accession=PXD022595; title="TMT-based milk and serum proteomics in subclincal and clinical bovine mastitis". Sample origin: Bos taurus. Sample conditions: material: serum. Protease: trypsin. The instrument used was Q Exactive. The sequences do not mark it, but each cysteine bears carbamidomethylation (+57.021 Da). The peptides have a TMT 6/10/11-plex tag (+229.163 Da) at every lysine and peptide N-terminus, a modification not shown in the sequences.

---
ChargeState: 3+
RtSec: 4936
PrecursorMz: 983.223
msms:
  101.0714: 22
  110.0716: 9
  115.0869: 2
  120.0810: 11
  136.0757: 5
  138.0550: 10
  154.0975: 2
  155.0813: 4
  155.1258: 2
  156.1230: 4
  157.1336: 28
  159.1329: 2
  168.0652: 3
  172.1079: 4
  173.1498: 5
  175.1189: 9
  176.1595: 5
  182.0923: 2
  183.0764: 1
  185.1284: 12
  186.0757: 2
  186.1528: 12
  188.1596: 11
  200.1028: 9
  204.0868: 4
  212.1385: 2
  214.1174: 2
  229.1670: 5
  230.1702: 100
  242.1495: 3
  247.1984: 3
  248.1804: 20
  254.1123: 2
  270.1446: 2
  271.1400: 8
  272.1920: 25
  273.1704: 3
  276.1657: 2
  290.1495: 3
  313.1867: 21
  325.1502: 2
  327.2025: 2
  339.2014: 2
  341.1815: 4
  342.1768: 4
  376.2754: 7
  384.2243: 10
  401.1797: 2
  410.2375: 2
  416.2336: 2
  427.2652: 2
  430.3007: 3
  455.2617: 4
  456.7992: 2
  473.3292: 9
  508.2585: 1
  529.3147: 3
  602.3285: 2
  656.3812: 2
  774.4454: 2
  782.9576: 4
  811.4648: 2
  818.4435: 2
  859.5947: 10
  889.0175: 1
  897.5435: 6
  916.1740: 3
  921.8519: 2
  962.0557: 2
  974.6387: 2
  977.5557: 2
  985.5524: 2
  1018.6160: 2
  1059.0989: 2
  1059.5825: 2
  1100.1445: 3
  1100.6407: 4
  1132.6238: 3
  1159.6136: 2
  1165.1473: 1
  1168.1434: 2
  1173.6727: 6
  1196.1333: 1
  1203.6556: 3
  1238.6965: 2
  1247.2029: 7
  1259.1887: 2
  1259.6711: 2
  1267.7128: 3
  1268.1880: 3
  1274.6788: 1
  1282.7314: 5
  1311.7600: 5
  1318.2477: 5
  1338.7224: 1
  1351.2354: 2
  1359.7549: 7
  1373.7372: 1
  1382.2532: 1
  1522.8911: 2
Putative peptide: AIQAAFFYLEPRHAEDKLITR
How sure: almost certain, 99%
Modifications: only the fixed ones | Monoisotopic mass: 2946.6485 Da | Cleavages seen: 12 of 20 | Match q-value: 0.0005 | Neutral mass: 2946.647 Da | Order not fixed by the main ion series: A1-I2, Y8-E10, P11-R12, H13-E15, K17-I19
Annotation: y1 +R (175.1189) | y2 +T (276.1657) | y5 +KLI (859.5947) | y5++ (430.3007) | y6 +D (974.6387) | y9 +HAE (1311.7600) | y9++ (656.3812) | y11++ +PR (782.9576) | y14++ +YLE (985.5524) | y15++ +F (1059.0989) | y16++ +F (1132.6238) | y17++ +A (1168.1434) | y18++ +A (1203.6556) | y19++ +Q (1267.7128) | y11-NH3++ (774.4454) | y17-NH3++ (1159.6136) | y19-NH3++ (1259.1887) | precursor-NH3+++ (977.5557) | imm. Q (101.0714) | imm. H (110.0716) | imm. F (120.0810) | imm. Y (136.0757) | tag ion (230.1702)